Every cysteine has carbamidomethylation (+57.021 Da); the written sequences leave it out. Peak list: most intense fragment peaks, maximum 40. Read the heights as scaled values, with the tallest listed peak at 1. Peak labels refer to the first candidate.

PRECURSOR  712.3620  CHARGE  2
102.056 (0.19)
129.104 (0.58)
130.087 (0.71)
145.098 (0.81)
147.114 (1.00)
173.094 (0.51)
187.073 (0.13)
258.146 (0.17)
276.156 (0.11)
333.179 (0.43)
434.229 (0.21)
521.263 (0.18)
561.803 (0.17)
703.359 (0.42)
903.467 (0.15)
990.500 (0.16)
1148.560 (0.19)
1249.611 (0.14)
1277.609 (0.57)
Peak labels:
y1+ 147.11
a2+ 145.10
y1-NH3+ 130.09
y1-H2O+ 129.10
b12+ 1277.61
b2+ 173.09
y3+ 333.18
prec-H2O++ 703.36
y4+ 434.23
imm. E 102.06
b11+ 1148.56
y5+ 521.26
y10++ 561.80
y2-H2O+ 258.15
b9+ 990.50
b8+ 903.47
internal GE 187.07
y2+ 276.16
Proposed sequence: TAENFRALSTGEK
Match probability: 99%
Other contenders: nothing close
Molecular formula: C60H98N18O22
Calculated monoisotopic mass: 1422.7103 Da
Precursor mass error: -0.6 ppm
Explained intensity: 98%
Backbone bonds with an ion: 7 of 12
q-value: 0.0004
Source protein: Peptidyl-prolyl cis-trans isomerase A (Ppia, P17742)
Location: 32-44
Organism: Mus musculus
Observed mass: 1422.709 Da

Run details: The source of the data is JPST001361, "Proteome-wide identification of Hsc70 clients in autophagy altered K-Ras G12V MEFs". This one is from Mus musculus. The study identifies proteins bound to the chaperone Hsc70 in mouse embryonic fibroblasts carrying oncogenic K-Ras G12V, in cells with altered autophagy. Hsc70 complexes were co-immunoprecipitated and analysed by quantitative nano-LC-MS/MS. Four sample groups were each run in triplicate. Sample conditions: strain: mouse embryonic fibroblasts, K-Ras G12V; material: cells; extract: Hsc70 co-immunoprecipitation. The proteins were cleaved with trypsin. Source instrument: Q Exactive.